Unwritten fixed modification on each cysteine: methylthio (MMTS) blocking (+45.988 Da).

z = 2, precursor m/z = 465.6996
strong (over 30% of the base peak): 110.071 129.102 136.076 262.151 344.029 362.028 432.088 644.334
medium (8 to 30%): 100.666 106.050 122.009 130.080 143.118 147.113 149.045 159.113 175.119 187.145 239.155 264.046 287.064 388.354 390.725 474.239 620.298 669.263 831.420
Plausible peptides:
1. CHGIPDSR 95%
Elemental formula: C36H59N13O12S2; Calculated monoisotopic mass: 929.3848 Da; Mass error: -0.1 ppm; Matched intensity: 26%; Bonds covered: 4 of 7; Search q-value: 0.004; Termini: one end was not made by the enzyme; Order not shown by the fragments: C1-H2, G3-I4, P5-D6
Ion assignments: 110.071 (immonium H); 122.009 (a1); 175.119 (y1); 262.151 (y2); 287.064 (b2); 474.239 (y4); 644.334 (y6)

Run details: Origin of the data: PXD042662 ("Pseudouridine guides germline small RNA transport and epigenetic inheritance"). The sample was sourced from Arabidopsis thaliana. Experimental condition: extract: anti-GFP immunoprecipitation. Protein cleavage by trypsin. Instrument: Orbitrap Exploris 480.